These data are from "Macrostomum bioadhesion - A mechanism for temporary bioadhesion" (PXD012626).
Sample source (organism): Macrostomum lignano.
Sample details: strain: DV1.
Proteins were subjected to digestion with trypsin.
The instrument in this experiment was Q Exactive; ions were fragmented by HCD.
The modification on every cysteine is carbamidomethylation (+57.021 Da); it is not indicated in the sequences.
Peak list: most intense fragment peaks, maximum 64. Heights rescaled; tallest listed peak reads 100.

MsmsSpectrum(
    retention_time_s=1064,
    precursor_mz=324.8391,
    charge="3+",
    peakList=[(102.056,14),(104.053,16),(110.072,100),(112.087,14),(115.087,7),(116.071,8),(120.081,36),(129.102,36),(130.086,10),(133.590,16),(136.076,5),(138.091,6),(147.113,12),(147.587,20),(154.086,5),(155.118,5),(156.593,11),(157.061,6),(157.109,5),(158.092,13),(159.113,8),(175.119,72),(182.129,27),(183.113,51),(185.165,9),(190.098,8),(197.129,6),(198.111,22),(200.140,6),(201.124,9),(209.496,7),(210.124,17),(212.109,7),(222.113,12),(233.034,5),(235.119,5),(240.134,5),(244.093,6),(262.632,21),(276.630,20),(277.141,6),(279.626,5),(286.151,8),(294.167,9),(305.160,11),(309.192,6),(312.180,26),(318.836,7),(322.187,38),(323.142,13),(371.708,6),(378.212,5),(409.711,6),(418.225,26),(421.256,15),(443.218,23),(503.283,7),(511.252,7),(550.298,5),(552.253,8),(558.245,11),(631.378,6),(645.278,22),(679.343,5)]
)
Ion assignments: 175.119 -> y1 +R; 322.187 -> y2 +F; 421.256 -> y3 +V; 550.298 -> y4 +E; 679.343 -> y5 +E; 418.225 -> y6^2 +R; 294.167 -> b2 +HR; 147.587 -> b2^2; 212.109 -> b3^2 +E; 552.253 -> b4 +E; 276.630 -> b4^2; 157.109 -> y1-H2O; 158.092 -> y1-NH3; 305.160 -> y2-NH3; 409.711 -> y6-NH3^2; 277.141 -> b2-NH3; 318.836 -> prec-H2O^3; 286.151 -> RE internal; 102.056 -> immonium E; 110.072 -> immonium H; 112.087 -> immonium R-NH3; 120.081 -> immonium F
Putative peptide: HREEVFR (firm, 99%)
Elemental formula: C42H65N15O12; Calculated monoisotopic mass: 971.4937 Da; Share of listed intensity explained: 47%; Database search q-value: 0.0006; Precursor neutral mass: 971.495 Da